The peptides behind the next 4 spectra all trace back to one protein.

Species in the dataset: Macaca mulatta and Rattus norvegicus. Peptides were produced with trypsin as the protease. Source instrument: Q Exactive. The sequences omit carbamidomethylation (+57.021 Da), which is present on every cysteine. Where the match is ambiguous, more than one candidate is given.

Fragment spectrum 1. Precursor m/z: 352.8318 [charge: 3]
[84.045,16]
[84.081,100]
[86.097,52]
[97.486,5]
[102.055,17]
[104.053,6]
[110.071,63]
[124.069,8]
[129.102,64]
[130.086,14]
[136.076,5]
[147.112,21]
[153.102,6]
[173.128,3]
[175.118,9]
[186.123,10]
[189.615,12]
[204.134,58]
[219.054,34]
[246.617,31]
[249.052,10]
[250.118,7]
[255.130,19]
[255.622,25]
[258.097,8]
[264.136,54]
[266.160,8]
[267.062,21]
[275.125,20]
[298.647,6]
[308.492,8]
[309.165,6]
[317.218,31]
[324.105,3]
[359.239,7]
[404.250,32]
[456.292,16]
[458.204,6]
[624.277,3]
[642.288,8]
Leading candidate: KMES[Phospho]PSLGK
Probability correct: 0.99
Marked peaks: 84.045: imm. E-18, 84.081: imm. K-17, 86.097: imm. L/I, 102.055: imm. E, 104.053: imm. M, 129.102: y1-18, 130.086: y1-17, 147.112: y1, 186.123: y2-18, 204.134: y2, 317.218: y3, 404.250: y4, 458.204: b4-98, 642.288: b6-98

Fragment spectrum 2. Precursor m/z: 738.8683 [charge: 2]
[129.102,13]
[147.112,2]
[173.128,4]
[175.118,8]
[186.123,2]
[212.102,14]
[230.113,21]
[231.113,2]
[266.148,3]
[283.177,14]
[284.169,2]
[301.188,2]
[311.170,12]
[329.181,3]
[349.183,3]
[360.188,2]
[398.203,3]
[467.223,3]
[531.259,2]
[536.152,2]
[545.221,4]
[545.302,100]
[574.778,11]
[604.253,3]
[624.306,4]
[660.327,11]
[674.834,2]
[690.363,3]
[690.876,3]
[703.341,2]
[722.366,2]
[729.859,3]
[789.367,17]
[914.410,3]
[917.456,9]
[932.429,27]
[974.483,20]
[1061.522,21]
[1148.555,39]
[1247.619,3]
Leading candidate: AGTVSSGKEDPVSSR
Probability correct: 0.99
Marked peaks: 175.118: y1, 186.123: GK internal, 212.102: b3-18, 230.113: b3, 301.188: a4, 311.170: b4-18, 329.181: b4, 349.183: y3, 360.188: SSGK internal, 398.203: b5-18, 531.259: y10(2+), 545.302: y5, 574.778: y11(2+), 624.306: y12(2+), 660.327: y6, 674.834: y13(2+), 703.341: y14(2+), 729.859: precursor-18(2+), 789.367: y7, 914.410: b10-18, 917.456: y8, 932.429: b10, 974.483: y9, 1061.522: y10, 1148.555: y11, 1247.619: y12

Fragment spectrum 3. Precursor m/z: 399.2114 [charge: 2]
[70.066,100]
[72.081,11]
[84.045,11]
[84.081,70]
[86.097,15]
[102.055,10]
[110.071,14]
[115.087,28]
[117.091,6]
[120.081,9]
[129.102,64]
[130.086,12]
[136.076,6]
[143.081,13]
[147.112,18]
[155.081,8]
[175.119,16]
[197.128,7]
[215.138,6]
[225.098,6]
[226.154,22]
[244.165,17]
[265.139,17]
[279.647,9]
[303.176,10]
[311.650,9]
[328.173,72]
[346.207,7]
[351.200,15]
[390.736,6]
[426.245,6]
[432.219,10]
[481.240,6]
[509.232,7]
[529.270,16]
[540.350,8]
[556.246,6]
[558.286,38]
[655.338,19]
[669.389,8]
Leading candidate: AAPPDGAAK
Probability correct: 0.99
Marked peaks: 70.066: imm. P, 84.081: imm. K-17, 115.087: a2, 129.102: y1-18, 130.086: y1-17, 143.081: b2, 147.112: y1, 279.647: y6(2+), 328.173: y7(2+), 346.207: y4, 481.240: a6, 509.232: b6, 558.286: y6, 655.338: y7

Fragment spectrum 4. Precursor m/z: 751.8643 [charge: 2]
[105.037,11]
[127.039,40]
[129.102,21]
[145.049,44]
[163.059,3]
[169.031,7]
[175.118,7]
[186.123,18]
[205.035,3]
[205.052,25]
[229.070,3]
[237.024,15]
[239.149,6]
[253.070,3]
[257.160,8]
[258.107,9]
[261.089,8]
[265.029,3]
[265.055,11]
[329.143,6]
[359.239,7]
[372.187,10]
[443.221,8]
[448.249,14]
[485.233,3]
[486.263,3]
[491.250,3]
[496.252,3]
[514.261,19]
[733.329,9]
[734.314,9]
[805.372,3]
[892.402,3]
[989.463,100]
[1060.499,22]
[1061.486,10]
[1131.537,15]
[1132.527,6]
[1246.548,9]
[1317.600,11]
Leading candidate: GKADAAPSGQGDSVSR
Probability correct: 0.99
Marked peaks: 175.118: y1, 186.123: b2, 239.149: b3-18, 257.160: b3, 258.107: ADA internal, 329.143: ADAA internal, 372.187: b4, 443.221: b5, 448.249: y4, 486.263: a6, 496.252: b6-18, 514.261: b6, 805.372: y8, 892.402: y9, 989.463: y10, 1060.499: y11, 1131.537: y12, 1317.600: y14

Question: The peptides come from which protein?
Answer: G protein-regulated inducer of neurite outgrowth 1 (GPRIN1, H9FPJ5, Macaca mulatta).

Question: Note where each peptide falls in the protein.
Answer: AGTVSSGKEDPVSSR (448-462), GKADAAPSGQGDSVSR (556-571), KMESPSLGK (702-710), AAPPDGAAK (978-986).

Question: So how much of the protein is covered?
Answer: 5% of the sequence (49 out of 1013 residues).